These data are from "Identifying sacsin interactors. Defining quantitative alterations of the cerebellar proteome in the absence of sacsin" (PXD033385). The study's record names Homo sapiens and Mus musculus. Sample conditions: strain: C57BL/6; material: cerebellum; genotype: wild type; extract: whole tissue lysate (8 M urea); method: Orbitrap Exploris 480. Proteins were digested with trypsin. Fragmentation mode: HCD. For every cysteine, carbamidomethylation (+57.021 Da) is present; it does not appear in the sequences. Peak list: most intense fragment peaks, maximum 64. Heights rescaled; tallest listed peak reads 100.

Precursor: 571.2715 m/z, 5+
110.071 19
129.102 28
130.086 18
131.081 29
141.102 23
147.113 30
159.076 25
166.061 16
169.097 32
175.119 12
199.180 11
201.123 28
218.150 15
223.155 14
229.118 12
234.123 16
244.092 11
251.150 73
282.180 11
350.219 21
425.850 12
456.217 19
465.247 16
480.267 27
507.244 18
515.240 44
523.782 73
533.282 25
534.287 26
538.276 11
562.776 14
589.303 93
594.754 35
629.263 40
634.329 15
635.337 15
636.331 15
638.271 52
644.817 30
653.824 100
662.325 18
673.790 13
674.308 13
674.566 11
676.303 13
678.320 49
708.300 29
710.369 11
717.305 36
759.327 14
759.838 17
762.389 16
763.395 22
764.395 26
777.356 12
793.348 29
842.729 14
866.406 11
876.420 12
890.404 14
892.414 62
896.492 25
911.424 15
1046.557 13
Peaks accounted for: 147.113 = y1, 218.150 = y2, 480.267 = y9 2+, 1046.557 = y10, 523.782 = y10 2+, 589.303 = y11 2+, 653.824 = y12 2+, 710.369 = y13 2+, 842.729 = y25 3+, 866.406 = y26 3+, 159.076 = b2, 673.790 = b15 2+, 717.305 = b16 2+, 129.102 = y1-H2O, 130.086 = y1-NH3, 201.123 = y2-NH3, 644.817 = y12-H2O 2+, 708.300 = b16-H2O 2+, 131.081 = a2, 282.180 = int. PAL, 110.071 = imm(H)
Hits:
1. ASPALGSGHHDGSGDSLEMSSLDRAQAAK (confidence 0.90)
Modified residues: none
Calculated mass: 2851.3155 Da
Mass error: +2.0 ppm
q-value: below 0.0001
Observed mass: 2851.321 Da